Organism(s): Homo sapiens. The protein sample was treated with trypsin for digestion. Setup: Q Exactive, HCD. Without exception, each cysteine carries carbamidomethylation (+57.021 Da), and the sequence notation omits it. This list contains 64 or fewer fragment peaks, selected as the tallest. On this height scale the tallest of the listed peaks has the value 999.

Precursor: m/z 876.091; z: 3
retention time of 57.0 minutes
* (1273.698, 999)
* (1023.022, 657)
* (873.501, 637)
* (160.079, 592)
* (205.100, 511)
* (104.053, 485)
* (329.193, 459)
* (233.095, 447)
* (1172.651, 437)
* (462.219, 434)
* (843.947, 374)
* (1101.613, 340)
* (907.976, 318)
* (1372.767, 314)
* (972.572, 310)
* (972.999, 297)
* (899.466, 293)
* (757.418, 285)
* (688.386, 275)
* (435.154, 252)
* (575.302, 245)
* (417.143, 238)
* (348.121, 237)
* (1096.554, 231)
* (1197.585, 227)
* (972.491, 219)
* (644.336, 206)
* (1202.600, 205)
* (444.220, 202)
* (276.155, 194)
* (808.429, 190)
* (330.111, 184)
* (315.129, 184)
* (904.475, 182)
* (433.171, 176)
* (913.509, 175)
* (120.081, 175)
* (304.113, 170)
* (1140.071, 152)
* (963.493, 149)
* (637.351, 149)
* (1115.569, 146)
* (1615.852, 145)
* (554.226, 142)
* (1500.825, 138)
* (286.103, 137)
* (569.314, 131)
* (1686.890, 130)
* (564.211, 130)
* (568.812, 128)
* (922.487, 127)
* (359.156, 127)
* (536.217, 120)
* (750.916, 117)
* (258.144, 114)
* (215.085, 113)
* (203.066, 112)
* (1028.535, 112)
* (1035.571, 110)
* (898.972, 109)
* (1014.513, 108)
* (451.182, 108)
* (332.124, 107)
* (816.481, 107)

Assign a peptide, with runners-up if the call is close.
MTDSFTEQADQVTAEVGKLLGEEK
Estimated probability: 0.99

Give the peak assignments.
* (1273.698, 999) [y12]
* (1023.022, 657) [y19 2+]
* (873.501, 637) [y8]
* (160.079, 592) [unknown]
* (205.100, 511) [a2]
* (104.053, 485) [immonium M]
* (329.193, 459) [unknown]
* (233.095, 447) [b2]
* (1172.651, 437) [y11]
* (462.219, 434) [y4]
* (843.947, 374) [y16 2+]
* (1101.613, 340) [y10]
* (907.976, 318) [y17 2+]
* (1372.767, 314) [y13]
* (972.572, 310) [y9]
* (972.999, 297) [y18 2+ isotope]
* (899.466, 293) [y17-NH3 2+]
* (757.418, 285) [unknown]
* (688.386, 275) [y6]
* (435.154, 252) [b4]
* (575.302, 245) [y5]
* (417.143, 238) [b4-H2O]
* (348.121, 237) [b3]
* (1096.554, 231) [y20 2+]
* (1197.585, 227) [y22 2+]
* (972.491, 219) [y18 2+]
* (644.336, 206) [unknown]
* (1202.600, 205) [unknown]
* (444.220, 202) [unknown]
* (276.155, 194) [y2]
* (808.429, 190) [y15 2+]
* (330.111, 184) [b3-H2O]
* (315.129, 184) [internal QAD]
* (904.475, 182) [unknown]
* (433.171, 176) [unknown]
* (913.509, 175) [unknown]
* (120.081, 175) [immonium F]
* (304.113, 170) [internal TDS]
* (1140.071, 152) [y21 2+]
* (963.493, 149) [y18-H2O 2+]
* (637.351, 149) [y12 2+]
* (1115.569, 146) [unknown]
* (1615.852, 145) [y15]
* (554.226, 142) [unknown]
* (1500.825, 138) [y14]
* (286.103, 137) [internal TDS-H2O]
* (569.314, 131) [unknown]
* (1686.890, 130) [y16]
* (564.211, 130) [b5-H2O]
* (568.812, 128) [unknown]
* (922.487, 127) [unknown]
* (359.156, 127) [internal TEQ]
* (536.217, 120) [unknown]
* (750.916, 117) [y14 2+]
* (258.144, 114) [y2-H2O]
* (215.085, 113) [b2-H2O]
* (203.066, 112) [internal DS]
* (1028.535, 112) [unknown]
* (1035.571, 110) [unknown]
* (898.972, 109) [y17-H2O 2+]
* (1014.513, 108) [y19-NH3 2+]
* (451.182, 108) [internal TDSF]
* (332.124, 107) [unknown]
* (816.481, 107) [y7]